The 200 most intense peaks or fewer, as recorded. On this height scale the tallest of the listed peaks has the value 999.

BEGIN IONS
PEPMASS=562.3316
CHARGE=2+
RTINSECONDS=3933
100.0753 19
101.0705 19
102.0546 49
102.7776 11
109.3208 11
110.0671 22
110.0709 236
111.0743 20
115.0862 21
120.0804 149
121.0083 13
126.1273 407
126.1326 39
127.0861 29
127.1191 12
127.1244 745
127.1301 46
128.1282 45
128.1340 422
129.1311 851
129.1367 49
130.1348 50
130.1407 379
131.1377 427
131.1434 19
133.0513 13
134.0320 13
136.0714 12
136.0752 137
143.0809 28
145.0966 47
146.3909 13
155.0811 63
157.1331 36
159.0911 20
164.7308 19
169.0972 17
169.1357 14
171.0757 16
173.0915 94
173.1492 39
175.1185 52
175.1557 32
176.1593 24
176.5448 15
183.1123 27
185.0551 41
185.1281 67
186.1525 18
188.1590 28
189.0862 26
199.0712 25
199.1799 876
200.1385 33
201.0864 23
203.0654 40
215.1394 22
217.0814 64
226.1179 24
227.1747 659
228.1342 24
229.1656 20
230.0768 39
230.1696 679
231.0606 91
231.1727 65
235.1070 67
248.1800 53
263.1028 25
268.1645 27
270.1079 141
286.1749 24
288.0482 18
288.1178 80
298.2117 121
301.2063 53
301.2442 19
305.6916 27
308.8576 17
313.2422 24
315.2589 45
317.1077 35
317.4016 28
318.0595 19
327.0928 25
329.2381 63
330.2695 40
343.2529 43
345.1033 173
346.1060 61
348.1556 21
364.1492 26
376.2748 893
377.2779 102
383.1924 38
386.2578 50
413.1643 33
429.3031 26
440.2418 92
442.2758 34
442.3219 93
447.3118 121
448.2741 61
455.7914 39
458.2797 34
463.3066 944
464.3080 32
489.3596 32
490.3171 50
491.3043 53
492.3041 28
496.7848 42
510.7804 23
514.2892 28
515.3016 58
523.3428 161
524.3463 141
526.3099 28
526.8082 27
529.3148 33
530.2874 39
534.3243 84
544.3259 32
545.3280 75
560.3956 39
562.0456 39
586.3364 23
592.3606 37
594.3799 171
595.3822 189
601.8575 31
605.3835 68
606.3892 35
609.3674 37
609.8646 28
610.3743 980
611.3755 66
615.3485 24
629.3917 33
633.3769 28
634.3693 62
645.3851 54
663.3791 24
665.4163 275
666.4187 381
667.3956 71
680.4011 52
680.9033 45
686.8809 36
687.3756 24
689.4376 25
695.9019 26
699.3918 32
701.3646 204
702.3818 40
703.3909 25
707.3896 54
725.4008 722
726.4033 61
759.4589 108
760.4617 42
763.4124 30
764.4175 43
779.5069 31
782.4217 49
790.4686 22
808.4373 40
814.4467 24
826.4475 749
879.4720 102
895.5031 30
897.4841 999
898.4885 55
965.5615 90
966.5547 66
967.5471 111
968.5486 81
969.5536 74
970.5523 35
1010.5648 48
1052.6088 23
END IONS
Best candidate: LLATDFSK(+229.16) (confidence 0.99)
Modifications: a TMT 6/10/11-plex tag on K8
Molecular formula: C49[13C]4H87N10[15N]O15
Precursor error: -0.1 ppm
From protein: Protein AMBP (AMBP, E1CJT2)
Organism: Felis catus
Annotated peaks: y6 897.4841, y3 610.3743, y2 463.3066, y1 376.2748, a2 199.1799, reporter 129.1311, y5 826.4475, reporter 127.1244, y4 725.4008, whole tag 230.1696, b2 227.1747, reporter 131.1377, reporter 128.1340, reporter 126.1273, reporter 130.1407, imm. F 120.0804, int. ATD-H2O 270.1079, b3 298.2117, y6-H2O 879.4720, y1 M+1 377.2779, int. AT 173.0915, y6-H2O++ 440.2418, int. ATD 288.1178, int. FS 235.1070, int. LA 185.1281, y3 M+1 611.3755, whole tag M+1 231.1727, int. TD 217.0814, int. AT-H2O 155.0811, y4 M+1 726.4033, y6 M+1 898.4885, y4-H2O 707.3896, reporter 130.1348, reporter 129.1367, y7 1010.5648, int. AT-CO 145.0966, reporter 127.1301, reporter 128.1282, y7-H2O++ 496.7848, y5-H2O 808.4373, reporter 126.1326, y3-H2O 592.3606, int. LA-CO 157.1331, y2 M+1 464.3080, b5 514.2892, int. LAT-H2O 268.1645, int. TDF 364.1492, int. TD-CO 189.0862, int. DF 263.1028, int. TD-H2O 199.0712, int. LAT 286.1749, reporter 131.1434, reporter 127.1191

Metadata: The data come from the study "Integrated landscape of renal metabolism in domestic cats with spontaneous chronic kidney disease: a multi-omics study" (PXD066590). organism=Felis catus. Recorded for this sample: material: kidney cortex. Enzymatic digestion was performed using trypsin. Acquisition instrument: Orbitrap Fusion Lumos.